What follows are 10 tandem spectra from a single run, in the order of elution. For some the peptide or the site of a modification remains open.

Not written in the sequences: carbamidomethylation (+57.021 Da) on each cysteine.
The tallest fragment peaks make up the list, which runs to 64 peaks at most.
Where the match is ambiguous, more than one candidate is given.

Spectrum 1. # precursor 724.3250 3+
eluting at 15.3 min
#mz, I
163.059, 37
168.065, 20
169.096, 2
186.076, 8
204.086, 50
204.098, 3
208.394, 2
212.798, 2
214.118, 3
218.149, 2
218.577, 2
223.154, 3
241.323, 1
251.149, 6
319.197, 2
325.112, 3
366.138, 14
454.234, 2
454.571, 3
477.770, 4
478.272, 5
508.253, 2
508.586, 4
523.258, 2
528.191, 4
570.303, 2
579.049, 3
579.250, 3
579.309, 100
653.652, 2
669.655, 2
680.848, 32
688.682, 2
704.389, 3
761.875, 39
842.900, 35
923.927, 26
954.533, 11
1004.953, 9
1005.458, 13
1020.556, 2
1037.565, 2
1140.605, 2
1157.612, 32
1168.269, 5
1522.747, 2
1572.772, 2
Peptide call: HLN(HexNAc2Hex5)GTITAK 90%
Elemental formula: C87H147N15O48; Neutral mass: 2169.953 Da
Identified fragments:
y2: 218.149
y3: 319.197
y7: 704.389
b2: 251.149
b5: 523.258
a2: 223.154
HexNAc-2H2O: 168.065
HexNAc-H2O: 186.076
HexNAc: 204.086
HexHexNAc: 366.138
Y2+++: 454.234
Y0++: 477.770
Y3+++: 508.253
Hex2HexNAc: 528.191
Y1++: 579.309
Y2++: 680.848
Y3++: 761.875
Y4++: 842.900
Y5++: 923.927
Y0: 954.533
Y1: 1157.612
Y3: 1522.747
Y2+++ iso1: 454.571
Y3+++ iso1: 508.586

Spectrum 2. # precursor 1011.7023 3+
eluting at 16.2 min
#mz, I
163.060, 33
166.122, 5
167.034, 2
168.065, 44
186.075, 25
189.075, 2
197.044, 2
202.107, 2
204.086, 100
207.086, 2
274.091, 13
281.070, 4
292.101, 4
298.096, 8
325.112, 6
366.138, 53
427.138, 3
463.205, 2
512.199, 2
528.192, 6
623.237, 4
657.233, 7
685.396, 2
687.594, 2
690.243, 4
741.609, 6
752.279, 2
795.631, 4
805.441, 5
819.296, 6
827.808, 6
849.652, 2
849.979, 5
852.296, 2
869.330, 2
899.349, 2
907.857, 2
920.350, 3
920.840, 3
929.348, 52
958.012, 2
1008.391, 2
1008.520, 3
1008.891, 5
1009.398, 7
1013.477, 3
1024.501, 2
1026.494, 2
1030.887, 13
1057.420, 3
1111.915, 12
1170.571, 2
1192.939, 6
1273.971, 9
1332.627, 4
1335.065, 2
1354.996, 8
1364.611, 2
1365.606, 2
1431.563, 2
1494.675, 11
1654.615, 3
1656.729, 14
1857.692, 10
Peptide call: CHEGNGTFECGACR, glycosylated (about 1378 Da of glycan, composition uncertain) 90%
Neutral mass: 3032.085 Da
Identified fragments:
y4: 463.205
y5: 623.237
y6: 752.279
y7: 899.349
y9: 1057.420
b2: 298.096
b3: 427.138
HexNAc-2H2O: 168.065
HexNAc-H2O: 186.075
HexNAc: 204.086
HexHexNAc: 366.138
Hex2HexNAc: 528.192
Y2+++: 687.594
Y3+++: 741.609
Y4+++: 795.631
Y0++: 827.808
Y5+++: 849.652
Y1++: 929.348
Y2++: 1030.887
Y3++: 1111.915
Y4++: 1192.939
Y5++: 1273.971
Y0: 1654.615
Y1: 1857.692
Y5+++ iso1: 849.979

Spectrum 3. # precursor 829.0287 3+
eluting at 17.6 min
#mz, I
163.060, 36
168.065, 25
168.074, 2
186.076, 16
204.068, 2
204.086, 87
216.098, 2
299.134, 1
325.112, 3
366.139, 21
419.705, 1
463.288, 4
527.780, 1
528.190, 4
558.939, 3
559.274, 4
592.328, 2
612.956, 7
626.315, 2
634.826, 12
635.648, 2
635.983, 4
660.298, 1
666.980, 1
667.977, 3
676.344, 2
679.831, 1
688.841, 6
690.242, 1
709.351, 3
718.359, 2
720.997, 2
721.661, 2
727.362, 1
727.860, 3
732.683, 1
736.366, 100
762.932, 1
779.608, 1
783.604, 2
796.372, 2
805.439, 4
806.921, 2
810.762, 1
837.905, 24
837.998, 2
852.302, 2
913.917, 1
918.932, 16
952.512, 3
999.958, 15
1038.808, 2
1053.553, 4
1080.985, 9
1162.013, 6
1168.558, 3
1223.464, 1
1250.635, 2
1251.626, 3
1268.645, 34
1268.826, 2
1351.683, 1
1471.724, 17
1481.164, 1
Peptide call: N(HexNAc2Hex5)TTFNVESTKK 90%
Elemental formula: C100H165N17O55; Neutral mass: 2484.064 Da
Identified fragments:
y4: 463.288
y5: 592.328
y7: 805.439
y8: 952.512
y9: 1053.553
b2: 216.098
b3-H2O: 299.134
b6-NH3: 660.298
HexNAc-2H2O: 168.065
HexNAc-H2O: 186.076
HexNAc: 204.086
HexHexNAc: 366.139
Hex2HexNAc: 528.190
Y2+++: 558.939
Y3+++: 612.956
Y0++: 634.826
Y4+++: 666.980
Y5+++: 720.997
Y1++: 736.366
Y2++: 837.905
Y3++: 918.932
Y4++: 999.958
Y5++: 1080.985
Y0: 1268.645
Y1: 1471.724
Y2+++ iso1: 559.274

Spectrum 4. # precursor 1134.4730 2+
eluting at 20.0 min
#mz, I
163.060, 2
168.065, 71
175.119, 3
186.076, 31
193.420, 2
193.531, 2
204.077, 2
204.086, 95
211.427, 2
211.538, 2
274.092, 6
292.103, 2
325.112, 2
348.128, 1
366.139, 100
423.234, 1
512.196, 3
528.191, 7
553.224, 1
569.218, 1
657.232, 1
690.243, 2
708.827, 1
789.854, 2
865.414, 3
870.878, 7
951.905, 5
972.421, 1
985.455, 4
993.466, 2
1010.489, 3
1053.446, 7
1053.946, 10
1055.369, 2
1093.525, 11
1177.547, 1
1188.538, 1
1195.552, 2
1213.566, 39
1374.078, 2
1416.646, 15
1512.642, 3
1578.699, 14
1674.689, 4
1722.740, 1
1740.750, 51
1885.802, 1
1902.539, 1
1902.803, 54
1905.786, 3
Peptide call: LDGSTNFTR, glycosylated (about 1257 Da of glycan, composition uncertain) 90%
Neutral mass: 2266.931 Da
Identified fragments:
y1: 175.119
y3: 423.234
HexNAc-2H2O: 168.065
HexNAc-H2O: 186.076
HexNAc: 204.086
HexHexNAc: 366.139
Hex2HexNAc: 528.191
Y2++: 708.827
Y3++: 789.854
Y4++: 870.878
Y5++: 951.905
Y0: 1010.489
Y1: 1213.566
Y2: 1416.646
Y3: 1578.699
Y4: 1740.750
Y5: 1902.803

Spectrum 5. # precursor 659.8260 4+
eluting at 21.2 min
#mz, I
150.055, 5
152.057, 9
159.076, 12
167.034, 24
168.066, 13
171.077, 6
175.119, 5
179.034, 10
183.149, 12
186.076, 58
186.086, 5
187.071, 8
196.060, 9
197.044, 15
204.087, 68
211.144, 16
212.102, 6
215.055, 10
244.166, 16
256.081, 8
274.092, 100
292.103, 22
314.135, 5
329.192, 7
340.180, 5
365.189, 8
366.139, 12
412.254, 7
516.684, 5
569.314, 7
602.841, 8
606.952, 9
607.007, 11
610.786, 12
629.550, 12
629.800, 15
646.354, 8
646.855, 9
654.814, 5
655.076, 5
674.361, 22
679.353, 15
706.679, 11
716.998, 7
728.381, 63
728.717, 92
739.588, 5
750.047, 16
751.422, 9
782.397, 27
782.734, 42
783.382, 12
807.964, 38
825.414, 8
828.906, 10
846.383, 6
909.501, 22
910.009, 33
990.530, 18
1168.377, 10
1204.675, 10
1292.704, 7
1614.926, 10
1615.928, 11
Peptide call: IPLSPEVTHTKPAPK + O-linked sugar of composition HexNAc2Hex2NeuAc1 (+1021.360 Da) (site open) 90%
Neutral mass: 2635.275 Da
Identified fragments:
y2: 244.166
y4: 412.254
y11: 1204.675
y11++: 602.841
y12++: 646.354
y14++: 751.422
b2: 211.144
a2: 183.149
HexNAc-2H2O: 168.066
HexNAc-H2O: 186.076
HexNAc: 204.087
NeuAc-H2O: 274.092
NeuAc: 292.103
HexHexNAc: 366.139
Y0++: 807.964
Y1++: 909.501
Y0: 1614.926
internal-SPE: 314.135
y12++ iso1: 646.855
Y1++ iso1: 910.009
Y0 iso1: 1615.928

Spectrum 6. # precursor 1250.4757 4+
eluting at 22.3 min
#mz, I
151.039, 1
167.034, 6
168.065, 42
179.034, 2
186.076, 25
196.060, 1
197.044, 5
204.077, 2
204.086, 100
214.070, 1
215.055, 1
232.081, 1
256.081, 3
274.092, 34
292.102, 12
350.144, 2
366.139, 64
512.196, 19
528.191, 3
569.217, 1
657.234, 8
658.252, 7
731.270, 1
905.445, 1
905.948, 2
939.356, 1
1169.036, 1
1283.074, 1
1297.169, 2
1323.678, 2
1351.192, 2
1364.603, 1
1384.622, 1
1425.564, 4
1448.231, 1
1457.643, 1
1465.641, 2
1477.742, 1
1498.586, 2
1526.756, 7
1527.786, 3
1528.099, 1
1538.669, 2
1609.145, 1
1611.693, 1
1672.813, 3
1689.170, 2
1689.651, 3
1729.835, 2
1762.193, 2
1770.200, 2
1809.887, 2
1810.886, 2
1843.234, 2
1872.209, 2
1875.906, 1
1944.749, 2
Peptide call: no confident match
Neutral mass: 4997.874 Da

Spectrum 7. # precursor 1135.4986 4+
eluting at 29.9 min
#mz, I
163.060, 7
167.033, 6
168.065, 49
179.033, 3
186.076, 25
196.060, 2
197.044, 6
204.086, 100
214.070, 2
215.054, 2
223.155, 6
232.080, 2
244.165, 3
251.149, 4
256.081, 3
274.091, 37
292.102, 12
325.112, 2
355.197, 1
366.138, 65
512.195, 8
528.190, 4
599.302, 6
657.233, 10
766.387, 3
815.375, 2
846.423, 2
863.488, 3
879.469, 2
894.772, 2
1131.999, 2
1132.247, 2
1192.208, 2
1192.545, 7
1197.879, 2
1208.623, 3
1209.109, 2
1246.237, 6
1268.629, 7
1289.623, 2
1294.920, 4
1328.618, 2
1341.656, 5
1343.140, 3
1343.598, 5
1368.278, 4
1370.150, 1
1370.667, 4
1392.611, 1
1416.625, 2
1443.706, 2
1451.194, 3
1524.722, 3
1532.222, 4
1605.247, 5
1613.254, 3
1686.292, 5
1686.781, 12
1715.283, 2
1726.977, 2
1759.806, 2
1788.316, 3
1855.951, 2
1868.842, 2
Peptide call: HIWSLEISNKPNVSEPEEPK with an N-glycan of about 2206 Da, composition not settled 90%
Neutral mass: 4537.965 Da
Identified fragments:
y2: 244.165
y5: 599.302
y7: 815.375
b2: 251.149
b6: 766.387
b7: 879.469
y3-H2O: 355.197
a2: 223.155
HexNAc-2H2O: 168.065
HexNAc-H2O: 186.076
HexNAc: 204.086
NeuAc-H2O: 274.091
NeuAc: 292.102
HexHexNAc: 366.138
HexHexNAcFuc: 512.195
Hex2HexNAc: 528.190
HexHexNAcNeuAc: 657.233
Y1+Fuc+++: 894.772
Y1++: 1268.629
Y1+Fuc++: 1341.656
Y3++: 1451.194
Y4++: 1532.222
Y5++: 1613.254

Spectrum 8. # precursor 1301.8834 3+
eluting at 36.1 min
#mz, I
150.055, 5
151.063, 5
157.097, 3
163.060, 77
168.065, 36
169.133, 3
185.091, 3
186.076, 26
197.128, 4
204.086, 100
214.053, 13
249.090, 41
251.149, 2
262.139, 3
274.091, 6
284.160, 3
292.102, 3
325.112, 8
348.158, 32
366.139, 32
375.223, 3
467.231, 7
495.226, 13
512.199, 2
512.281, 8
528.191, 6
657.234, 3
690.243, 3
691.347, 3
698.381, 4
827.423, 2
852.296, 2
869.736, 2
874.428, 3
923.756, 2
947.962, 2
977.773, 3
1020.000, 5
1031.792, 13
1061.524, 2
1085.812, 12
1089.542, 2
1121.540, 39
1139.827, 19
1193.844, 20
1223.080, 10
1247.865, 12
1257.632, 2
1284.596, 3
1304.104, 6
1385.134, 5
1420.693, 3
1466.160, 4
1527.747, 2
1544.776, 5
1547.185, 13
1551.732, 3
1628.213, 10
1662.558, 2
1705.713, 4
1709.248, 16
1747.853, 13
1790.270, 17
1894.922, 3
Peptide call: TM(ox)VFPVMYLNESVHIDK with an N-glycan of about 1865 Da, composition not settled 90%
Neutral mass: 3902.628 Da
Identified fragments:
y2: 262.139
y3: 375.223
y4: 512.281
y6: 698.381
y7: 827.423
y13: 1544.776
b2: 249.090
b3: 348.158
b4: 495.226
b6: 691.347
b2-CH4SO: 185.091
b3-CH4SO: 284.160
a4: 467.231
HexNAc-2H2O: 168.065
HexNAc-H2O: 186.076
HexNAc: 204.086
HexHexNAc: 366.139
Hex2HexNAc: 528.191
Y3+++: 869.736
Y4+++: 923.756
Y5+++: 977.773
Y0++: 1020.000
Y1++: 1121.540
Y2++: 1223.080
Y3++: 1304.104
Y4++: 1385.134
Y5++: 1466.160
internal-PV-CO: 169.133
internal-PV: 197.128
internal-HI: 251.149

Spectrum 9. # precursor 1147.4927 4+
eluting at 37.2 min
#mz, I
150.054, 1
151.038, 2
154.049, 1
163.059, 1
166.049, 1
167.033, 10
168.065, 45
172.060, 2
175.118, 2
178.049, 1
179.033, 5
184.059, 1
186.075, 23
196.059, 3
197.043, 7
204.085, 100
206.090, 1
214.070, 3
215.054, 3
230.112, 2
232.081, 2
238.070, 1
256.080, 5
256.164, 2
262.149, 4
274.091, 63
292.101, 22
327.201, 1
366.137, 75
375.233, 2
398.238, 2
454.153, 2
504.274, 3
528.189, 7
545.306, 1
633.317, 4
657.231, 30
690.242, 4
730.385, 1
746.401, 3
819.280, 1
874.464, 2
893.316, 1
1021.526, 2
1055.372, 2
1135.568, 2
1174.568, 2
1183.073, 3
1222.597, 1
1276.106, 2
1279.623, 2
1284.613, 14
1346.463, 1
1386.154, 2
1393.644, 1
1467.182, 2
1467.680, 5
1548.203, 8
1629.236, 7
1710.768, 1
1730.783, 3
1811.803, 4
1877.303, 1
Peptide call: AALAAFNAQNNGSNFQLEEISR plus an N-glycan near 2222 Da; its composition is open 90%
Neutral mass: 4585.942 Da
Identified fragments:
y1: 175.118
y2: 262.149
y3: 375.233
y4: 504.274
y5: 633.317
y6: 746.401
y7: 874.464
y8: 1021.526
y9: 1135.568
y10: 1222.597
y11: 1279.623
b3: 256.164
b4: 327.201
b5: 398.238
b6: 545.306
b8: 730.385
HexNAc-2H2O: 168.065
HexNAc-H2O: 186.075
HexNAc: 204.085
NeuAc-H2O: 274.091
NeuAc: 292.101
HexHexNAc: 366.137
Hex2HexNAc: 528.189
HexHexNAcNeuAc: 657.231
Y0++: 1183.073
Y1++: 1284.613
Y2++: 1386.154
Y3++: 1467.182
Y4++: 1548.203
Y5++: 1629.236
Y3++ iso1: 1467.680

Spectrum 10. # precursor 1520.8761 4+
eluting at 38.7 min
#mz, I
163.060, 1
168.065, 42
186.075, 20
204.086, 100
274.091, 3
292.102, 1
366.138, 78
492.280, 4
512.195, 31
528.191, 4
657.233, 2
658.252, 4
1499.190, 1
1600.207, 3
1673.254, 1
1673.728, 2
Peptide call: unknown
Neutral mass: 6079.475 Da

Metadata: Proteins were digested with trypsin. Fragmented using HCD.